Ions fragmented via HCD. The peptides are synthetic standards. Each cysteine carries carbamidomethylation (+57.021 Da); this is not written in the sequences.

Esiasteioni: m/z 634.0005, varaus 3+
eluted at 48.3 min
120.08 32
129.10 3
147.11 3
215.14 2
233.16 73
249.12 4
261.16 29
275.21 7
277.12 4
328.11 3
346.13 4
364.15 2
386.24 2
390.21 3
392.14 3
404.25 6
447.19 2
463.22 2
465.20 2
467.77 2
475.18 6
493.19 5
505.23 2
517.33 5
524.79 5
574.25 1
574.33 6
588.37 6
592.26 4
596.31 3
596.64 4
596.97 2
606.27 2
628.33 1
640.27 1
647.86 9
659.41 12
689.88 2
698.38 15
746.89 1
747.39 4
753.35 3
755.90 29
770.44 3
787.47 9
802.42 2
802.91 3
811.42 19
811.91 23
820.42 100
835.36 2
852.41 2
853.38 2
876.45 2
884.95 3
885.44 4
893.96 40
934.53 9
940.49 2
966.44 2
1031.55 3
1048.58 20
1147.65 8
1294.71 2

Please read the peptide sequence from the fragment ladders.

Precursor at m/z 634.0005 and 3+, hence neutral mass 1898.980 Da.

Series: y; read from: C-terminus; start: water plus a proton (19.018):
y1 147.11: +128.09 = K
y2 275.21: +128.10 = K
y3 404.25: +129.04 = E
y4 517.33: +113.08 = L/I
y5 588.37: +71.04 = A
y6 659.41: +71.04 = A
y7 787.47: +128.06 = Q
y8 934.53: +147.06 = F
y9 1048.58: +114.05 = N
y10 1147.65: +99.07 = V
y11 1294.71: +147.06 = F
Between the last y ion and the whole peptide (MH+): 605.28 = residues not identified by this step

Series: b; read from: N-terminus; start: a proton (1.007):
b2 261.16: +260.15 = perhaps F + L/I (order unknown)
b3 390.21: +129.05 = E
b4 505.23: +115.02 = D
b6 753.35: +248.12 = perhaps F + T (order unknown)
b7 852.41: +99.06 = V

The complement of y 1294.71 lies 101.05 from b 505.23: T

So far the sequence reads [gap 260.15]EDTFVNFQAALEKK, with masses in place of the unread parts. L stands for leucine or isoleucine, which have the same mass.

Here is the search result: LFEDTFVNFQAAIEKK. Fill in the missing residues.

260.15: LF, 260.152 by calculation
The peptide's calculated mass is 1898.978 Da.

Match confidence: 99%
Interpreted peaks: imm. F = 120.08, y1-H2O = 129.10, y1 = 147.11, a2 = 233.16, internal TF = 249.12, b2 = 261.16, y2 = 275.21, internal FE = 277.12, internal EDT-H2O = 328.11, internal EDT = 346.13, internal DTF = 364.15, y3-H2O = 386.24, b3 = 390.21, internal FED = 392.14, y3 = 404.25, internal DTFV = 463.22, y8^2 = 467.77, internal FEDT = 493.19, b4 = 505.23, y4 = 517.33, y9^2 = 524.79, y10^2 = 574.33, y5 = 588.37, y15^3 = 596.31, y15^3 isotope = 596.64, y11^2 = 647.86, y6 = 659.41, y12^2 = 698.38, y13-H2O^2 = 746.89, y13-NH3^2 = 747.39, b6 = 753.35, y13^2 = 755.90, y7-NH3 = 770.44, y7 = 787.47, y14-H2O^2 = 811.42, y14-NH3^2 = 811.91, y14^2 = 820.42, b7 = 852.41, y15-H2O^2 = 884.95, y15-NH3^2 = 885.44, y15^2 = 893.96, y8 = 934.53, y9-NH3 = 1031.55, y9 = 1048.58, y10 = 1147.65, y11 = 1294.71